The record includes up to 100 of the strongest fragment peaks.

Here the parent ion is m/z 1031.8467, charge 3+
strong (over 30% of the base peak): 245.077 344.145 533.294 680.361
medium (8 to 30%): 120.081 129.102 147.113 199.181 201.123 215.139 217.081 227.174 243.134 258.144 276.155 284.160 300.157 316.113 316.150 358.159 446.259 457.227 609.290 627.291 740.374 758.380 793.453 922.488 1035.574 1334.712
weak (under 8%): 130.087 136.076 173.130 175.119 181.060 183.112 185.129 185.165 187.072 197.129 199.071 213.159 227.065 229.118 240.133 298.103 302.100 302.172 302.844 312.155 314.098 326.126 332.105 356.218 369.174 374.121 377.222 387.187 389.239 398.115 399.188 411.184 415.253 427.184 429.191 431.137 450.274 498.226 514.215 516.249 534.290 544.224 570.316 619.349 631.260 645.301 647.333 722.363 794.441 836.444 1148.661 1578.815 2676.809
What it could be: {"DEVISTLLAEDESLDEGEIIEIFSGLEK": "99%"}
Matched intensity: 81%
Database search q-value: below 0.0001
Source protein: Polyribonucleotide nucleotidyltransferase (pnp, B4F2C3)
Protein positions: 275-302
Organism: Proteus mirabilis
Measured neutral mass: 3092.518 Da
Order not shown by the fragments: D1-E2, S5-T6, L7-E16, G17-E18
Fragment assignments:
147.113	y1+
276.155	y2+
389.239	y3+
446.259	y4+
533.294	y5+
680.361	y6+
793.453	y7+
922.488	y8+
1035.574	y9+
1148.661	y10+
1334.712	y12+
245.077	b2+
344.145	b3+
457.227	b4+
645.301	b6+
129.102	y1-H2O+
130.087	y1-NH3+
258.144	y2-H2O+
227.065	b2-H2O+
627.291	b6-H2O+
740.374	b7-H2O+
217.081	a2+
316.150	a3+
173.130	int(IS-CO)
183.112	int(IS-H2O)
185.129	int(LA)
185.165	int(VI-CO)
187.072	int(EG)
197.129	int(TL-H2O)
199.181	int(LL-CO)
201.123	int(IS)
213.159	int(VI)
215.139	int(TL)
227.174	int(LL)
229.118	int(EV)
243.134	int(EI)
284.160	int(IST-H2O)
298.103	int(AED-H2O)
300.157	int(GEI)
302.100	int(DEG)
302.172	int(IST)
316.113	int(AED)
356.218	int(EII)
358.159	int(LDE)
374.121	int(EDE)
387.187	int(SGLE)
415.253	int(ISTL)
431.137	int(DEGE)
120.081	Imm-F

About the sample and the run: Species in the dataset: Candida albicans and Proteus mirabilis HI4320. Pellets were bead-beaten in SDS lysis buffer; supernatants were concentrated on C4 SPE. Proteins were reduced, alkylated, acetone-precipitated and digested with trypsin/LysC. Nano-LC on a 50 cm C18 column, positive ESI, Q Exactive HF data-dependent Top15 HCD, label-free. Recorded for this sample: strain: HI4320; medium: KBM cell culture medium; treatment: none (unconditioned medium); time: 5 h. Enzyme: trypsin. Instrument used: Q Exactive HF.